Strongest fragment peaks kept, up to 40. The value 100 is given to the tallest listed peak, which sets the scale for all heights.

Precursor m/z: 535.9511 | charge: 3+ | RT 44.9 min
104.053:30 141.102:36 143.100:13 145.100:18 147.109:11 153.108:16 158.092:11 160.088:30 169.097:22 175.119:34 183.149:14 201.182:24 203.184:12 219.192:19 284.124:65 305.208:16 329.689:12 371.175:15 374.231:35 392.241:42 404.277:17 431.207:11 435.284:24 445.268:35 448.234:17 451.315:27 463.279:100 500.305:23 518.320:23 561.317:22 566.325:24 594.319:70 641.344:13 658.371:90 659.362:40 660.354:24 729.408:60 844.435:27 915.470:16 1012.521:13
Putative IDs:
#1 (itraq8)-SAMPADAPLC(cam)LR (confidence 0.99)
Mods: an iTRAQ 8-plex tag on the N-terminus and carbamidomethylation on C10
Elemental formula: C61[13C]7H116N19[15N]O20S2
Theoretical neutral mass: 1604.8321 Da
Mass error: -0.4 ppm
Matched intensity: 68%
Bonds covered: 10 of 11
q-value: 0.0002
Protein: Fibromodulin (FMOD, Q06828)
Location: 358-369
Order not fixed by the main ion series: C10-L11
Peak labels:
- 104.053: imm M
- 141.102: internal PA-CO
- 158.092: y1-NH3
- 169.097: internal PA
- 175.119: y1
- 284.124: internal PAD
- 329.689: y5++
- 371.175: internal PLC(cam)
- 392.241: b1
- 431.207: y3-NH3
- 435.284: a2
- 445.268: b2-H2O
- 448.234: y3
- 463.279: b2
- 561.317: y4
- 566.325: a3
- 594.319: b3
- 641.344: y5-NH3
- 658.371: y5
- 729.408: y6
- 844.435: y7
- 915.470: y8
- 1012.521: y9

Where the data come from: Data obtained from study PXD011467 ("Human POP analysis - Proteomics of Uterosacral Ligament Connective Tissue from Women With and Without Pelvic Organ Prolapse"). The sample originates from Homo sapiens. Digest: trypsin. These spectra were measured on Q Exactive.